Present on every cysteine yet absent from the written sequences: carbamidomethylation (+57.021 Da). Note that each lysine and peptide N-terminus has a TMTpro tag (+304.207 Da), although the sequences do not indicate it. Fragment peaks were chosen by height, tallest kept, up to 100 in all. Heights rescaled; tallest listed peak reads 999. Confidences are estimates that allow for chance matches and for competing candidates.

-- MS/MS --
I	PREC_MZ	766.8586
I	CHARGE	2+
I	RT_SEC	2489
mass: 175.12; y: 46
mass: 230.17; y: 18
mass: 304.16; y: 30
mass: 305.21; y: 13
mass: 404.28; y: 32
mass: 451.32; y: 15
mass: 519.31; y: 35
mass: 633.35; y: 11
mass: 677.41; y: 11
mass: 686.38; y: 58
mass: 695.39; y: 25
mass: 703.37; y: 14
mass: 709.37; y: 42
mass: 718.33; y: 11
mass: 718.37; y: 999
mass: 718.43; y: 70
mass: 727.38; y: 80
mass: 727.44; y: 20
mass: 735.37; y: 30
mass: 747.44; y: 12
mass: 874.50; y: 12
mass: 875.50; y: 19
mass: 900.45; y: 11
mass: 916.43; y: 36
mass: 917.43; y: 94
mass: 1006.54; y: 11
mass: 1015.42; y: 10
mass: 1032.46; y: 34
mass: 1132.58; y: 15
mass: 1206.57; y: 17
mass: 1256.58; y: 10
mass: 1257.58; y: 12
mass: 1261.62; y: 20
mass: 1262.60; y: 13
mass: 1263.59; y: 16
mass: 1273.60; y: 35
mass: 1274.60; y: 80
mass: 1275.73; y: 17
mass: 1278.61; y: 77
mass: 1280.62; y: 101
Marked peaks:
175.12,y1
916.43,y9-H3PO4
519.31,b2
404.28,b1
304.16,y2
305.21,cleaved tag
874.50,b6
633.35,b4
Proposed sequence: VDGGLQMGS(ph)ER [0.90]
Elemental formula: C53[13C]7H103N16[15N]2O24PS
Theoretical neutral mass: 1531.7026 Da
Share of listed intensity explained: 10%
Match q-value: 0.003
Stretches of unproven order: L5-Q6, M7-S9

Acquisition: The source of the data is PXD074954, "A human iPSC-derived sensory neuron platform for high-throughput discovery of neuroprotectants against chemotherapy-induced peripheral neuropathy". Sample from Homo sapiens. Sample details: run type: fraction series; extract: Fe-NTA phosphopeptide enrichment; fraction: 11. The sample was digested using trypsin. Instrument and fragmentation method: Orbitrap Ascend, HCD.